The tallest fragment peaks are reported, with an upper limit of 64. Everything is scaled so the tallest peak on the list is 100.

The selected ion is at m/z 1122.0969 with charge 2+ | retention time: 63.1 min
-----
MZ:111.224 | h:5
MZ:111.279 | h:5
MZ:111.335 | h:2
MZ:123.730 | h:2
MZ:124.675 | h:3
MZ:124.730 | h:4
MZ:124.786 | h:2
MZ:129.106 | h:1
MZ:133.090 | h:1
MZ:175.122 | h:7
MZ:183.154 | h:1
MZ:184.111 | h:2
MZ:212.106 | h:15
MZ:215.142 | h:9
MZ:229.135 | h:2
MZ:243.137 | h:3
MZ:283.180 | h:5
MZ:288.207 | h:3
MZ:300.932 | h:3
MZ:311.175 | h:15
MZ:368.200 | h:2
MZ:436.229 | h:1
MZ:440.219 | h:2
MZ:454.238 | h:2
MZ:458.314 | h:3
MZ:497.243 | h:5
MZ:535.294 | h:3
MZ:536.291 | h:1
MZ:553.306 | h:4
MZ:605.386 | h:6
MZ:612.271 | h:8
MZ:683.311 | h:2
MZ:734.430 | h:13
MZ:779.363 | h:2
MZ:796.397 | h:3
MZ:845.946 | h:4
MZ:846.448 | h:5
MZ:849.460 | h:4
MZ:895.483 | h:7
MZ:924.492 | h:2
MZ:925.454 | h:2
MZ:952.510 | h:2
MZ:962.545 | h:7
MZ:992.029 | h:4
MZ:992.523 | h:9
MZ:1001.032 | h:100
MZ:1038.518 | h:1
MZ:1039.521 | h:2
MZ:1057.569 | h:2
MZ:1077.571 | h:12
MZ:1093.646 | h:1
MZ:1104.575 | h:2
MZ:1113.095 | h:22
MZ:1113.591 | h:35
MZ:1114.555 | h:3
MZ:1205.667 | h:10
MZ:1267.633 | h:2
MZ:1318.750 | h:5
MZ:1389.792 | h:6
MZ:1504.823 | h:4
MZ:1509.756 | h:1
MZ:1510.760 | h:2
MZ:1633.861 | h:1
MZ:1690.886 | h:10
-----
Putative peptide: EIPNVGEDALKDLDEFGIIR
Conf.: almost certain
Modifications: none | Molecular formula: C99H159N25O34 | Precursor error: +13.9 ppm | Share of listed intensity explained: 85% | Cleavages seen: 18 of 19 | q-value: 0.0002 | Source protein: DNA-directed RNA polymerase subunit beta (rpoB, A0AAW8RC42) | Taxon: Carnobacterium divergens | Residues the ladder does not order: G17-I18
Fragment annotation:
175.122  y1
288.207  y2
458.314  y4
605.386  y5
734.430  y6
849.460  y7
962.545  y8
1077.571  y9
1205.667  y10
1318.750  y11
1389.792  y12
1504.823  y13
1633.861  y14
1690.886  y15
845.946  y15^2
895.483  y16^2
952.510  y17^2
1001.032  y18^2
1057.569  y19^2
243.137  b2
454.238  b4
553.306  b5
1038.518  b10
1509.756  b14
992.029  y18-H2O^2
992.523  y18-NH3^2
436.229  b4-H2O
535.294  b5-H2O
215.142  a2
1113.095  prec-H2O^2
1113.591  prec-NH3^2
184.111  int PN-CO
212.106  int PN
311.175  int PNV
368.200  int PNVG
497.243  int PNVGE
612.271  int PNVGED
846.448  y15^2 isotope
1510.760  b14 isotope

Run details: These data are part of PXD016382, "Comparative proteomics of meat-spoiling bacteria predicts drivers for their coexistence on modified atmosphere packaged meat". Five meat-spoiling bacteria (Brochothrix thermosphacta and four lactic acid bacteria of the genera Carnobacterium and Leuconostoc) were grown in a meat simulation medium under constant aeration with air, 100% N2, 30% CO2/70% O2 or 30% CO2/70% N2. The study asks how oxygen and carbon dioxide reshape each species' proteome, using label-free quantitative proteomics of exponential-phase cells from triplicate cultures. The sample: material: bacterial cells; medium: meat simulation medium; time: exponential growth phase. Digestion was done with trypsin. Recorded with HCD fragmentation (instrument: Q Exactive HF-X).